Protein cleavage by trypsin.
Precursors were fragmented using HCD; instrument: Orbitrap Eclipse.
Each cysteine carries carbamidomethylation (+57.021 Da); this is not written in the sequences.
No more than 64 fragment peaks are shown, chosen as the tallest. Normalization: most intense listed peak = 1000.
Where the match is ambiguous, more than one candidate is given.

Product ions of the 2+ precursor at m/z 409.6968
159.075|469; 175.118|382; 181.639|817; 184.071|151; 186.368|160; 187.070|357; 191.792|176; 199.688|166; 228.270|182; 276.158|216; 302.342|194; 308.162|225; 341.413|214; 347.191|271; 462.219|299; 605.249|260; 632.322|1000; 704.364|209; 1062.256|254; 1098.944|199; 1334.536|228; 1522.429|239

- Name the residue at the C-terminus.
  That is lysine (K).

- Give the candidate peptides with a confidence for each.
  GEGLDAEK (98%)

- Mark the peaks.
  632.32: y6, 159.08: a2, 187.07: b2, 462.22: y4, 347.19: y3, 276.16: y2

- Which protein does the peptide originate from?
  Vacuolar protein sorting-associated protein 62 (VPS62, P53285), residues 418 to 425.

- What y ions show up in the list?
  y2, y3, y4 and y6.